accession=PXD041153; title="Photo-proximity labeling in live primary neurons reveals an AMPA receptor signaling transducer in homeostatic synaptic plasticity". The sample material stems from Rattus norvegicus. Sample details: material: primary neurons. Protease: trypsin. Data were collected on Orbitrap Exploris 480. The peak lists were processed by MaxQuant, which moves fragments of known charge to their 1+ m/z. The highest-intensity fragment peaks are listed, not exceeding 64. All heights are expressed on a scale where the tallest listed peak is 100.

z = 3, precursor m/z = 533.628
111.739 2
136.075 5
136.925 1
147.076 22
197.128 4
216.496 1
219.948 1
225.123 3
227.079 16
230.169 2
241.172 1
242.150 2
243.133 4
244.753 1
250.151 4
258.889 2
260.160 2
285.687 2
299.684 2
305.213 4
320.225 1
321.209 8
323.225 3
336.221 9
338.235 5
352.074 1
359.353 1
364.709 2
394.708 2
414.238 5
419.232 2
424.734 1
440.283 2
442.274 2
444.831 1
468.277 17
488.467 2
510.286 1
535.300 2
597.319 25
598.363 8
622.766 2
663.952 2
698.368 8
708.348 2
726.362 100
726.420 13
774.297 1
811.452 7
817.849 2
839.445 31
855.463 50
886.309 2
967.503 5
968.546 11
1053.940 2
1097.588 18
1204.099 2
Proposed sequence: (tmtpro)-HGVQELEIELQ (99%)
Monoisotopic mass: 1597.8636 Da | Matched intensity: 33% | Bond coverage: 9 of 10 | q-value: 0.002 | Protein match: Keratin, type I cytoskeletal 9 (KRT9, P35527) | Observed mass: 1597.862 Da | Cleavage: one end was not made by the enzyme
Fragment assignments:
ion	m/z
y1	147.08
y2	260.16
b1	442.27
b2²⁺	250.15
b3	598.36
b3²⁺	299.68
b4	726.42
b5	855.46
b6	968.55
b7	1097.59
y2-H2O	242.15
y2-NH3	243.13
b5-H2O²⁺	419.23
whole tag	305.21